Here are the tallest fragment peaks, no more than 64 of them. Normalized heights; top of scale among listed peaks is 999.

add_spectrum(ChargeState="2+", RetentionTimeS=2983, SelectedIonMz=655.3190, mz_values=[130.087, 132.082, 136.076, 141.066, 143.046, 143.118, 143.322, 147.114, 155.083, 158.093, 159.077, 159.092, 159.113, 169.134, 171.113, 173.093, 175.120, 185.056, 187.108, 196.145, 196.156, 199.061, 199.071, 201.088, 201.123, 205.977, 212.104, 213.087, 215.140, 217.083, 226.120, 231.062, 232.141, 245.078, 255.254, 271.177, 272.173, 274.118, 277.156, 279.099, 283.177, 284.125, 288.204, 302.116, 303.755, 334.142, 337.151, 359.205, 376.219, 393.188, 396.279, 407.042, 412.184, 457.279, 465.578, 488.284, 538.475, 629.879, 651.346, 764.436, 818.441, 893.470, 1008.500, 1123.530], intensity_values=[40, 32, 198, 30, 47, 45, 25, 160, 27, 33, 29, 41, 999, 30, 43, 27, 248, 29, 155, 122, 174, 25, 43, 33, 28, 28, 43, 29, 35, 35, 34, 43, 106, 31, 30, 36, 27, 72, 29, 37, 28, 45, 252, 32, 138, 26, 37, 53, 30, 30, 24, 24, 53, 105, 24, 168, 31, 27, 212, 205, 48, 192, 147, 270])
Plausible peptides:
- SVDDELYAELR [0.99]
Modifications: none | Monoisotopic mass: 1308.6198 Da | Precursor error: +2.8 ppm | Matched intensity: 61% | From protein: C-X-C motif chemokine (PPBP, F6Q841) | Position in protein: 49-59 | Species: Equus caballus | Observed mass: 1308.623 Da
What each peak is:
136.076 Imm-Y
158.093 y1-17
159.113 a2
173.093 int AE-28
175.120 y1
187.108 b2
201.088 int AE
217.083 int DE-28
231.062 int DD
245.078 int DE
271.177 y2-17
277.156 int LY
284.125 b3-18
288.204 y2
488.284 y4
651.346 y5
764.436 y6
893.470 y7
1008.500 y8
1123.530 y9

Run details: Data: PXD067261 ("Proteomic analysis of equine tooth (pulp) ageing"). The sample under study is from Equus caballus. Conditions of this sample: material: dental pulp of cheek tooth; extract: guanidine hydrochloride extract. The digesting enzyme was trypsin. The instrument was Q Exactive HF.